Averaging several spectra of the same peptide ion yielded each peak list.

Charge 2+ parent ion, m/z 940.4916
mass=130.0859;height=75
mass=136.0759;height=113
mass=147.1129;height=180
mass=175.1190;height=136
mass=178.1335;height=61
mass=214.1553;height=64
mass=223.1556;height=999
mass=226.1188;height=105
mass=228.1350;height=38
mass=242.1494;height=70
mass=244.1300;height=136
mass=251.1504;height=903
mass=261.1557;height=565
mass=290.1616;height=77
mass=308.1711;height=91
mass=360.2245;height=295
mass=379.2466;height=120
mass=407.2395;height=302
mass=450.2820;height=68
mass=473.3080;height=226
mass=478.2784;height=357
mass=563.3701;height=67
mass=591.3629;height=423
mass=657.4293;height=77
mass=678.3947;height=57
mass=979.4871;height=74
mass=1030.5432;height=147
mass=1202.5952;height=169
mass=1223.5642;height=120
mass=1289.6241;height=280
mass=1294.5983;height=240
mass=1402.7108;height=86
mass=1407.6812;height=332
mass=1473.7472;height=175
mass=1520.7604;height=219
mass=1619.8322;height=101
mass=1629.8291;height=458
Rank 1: HIGVAISGN(+0.98)EEDALLVNK
Reliability: 0.99
Modifications: deamidation on N9
Elemental formula: C81H134N22O29
Calculated mass: 1878.9687 Da
Backbone bonds with an ion: 14 of 17
Organism: Escherichia coli
Residues whose order the peaks leave open: H1-I2, G8-N9, E11-D12
Peak labels: 147.11 y1, 261.16 y2, 360.22 y3, 473.31 y4, 657.43 y6, 1030.54 y9, 1202.60 y11, 1289.62 y12, 1402.71 y13, 1473.75 y14, 1629.83 y16, 251.15 b2, 308.17 b3, 407.24 b4, 478.28 b5, 591.36 b6, 678.39 b7, 979.49 b10, 1223.56 b12, 1294.60 b13, 1407.68 b14, 1520.76 b15, 1619.83 b16, 130.09 y1-NH3, 244.13 y2-NH3, 290.16 b3-H2O, 223.16 a2, 379.25 a4, 450.28 a5, 563.37 a6, 228.14 internal-GVA

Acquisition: Organism(s): Escherichia coli. The method of fragmentation was HCD.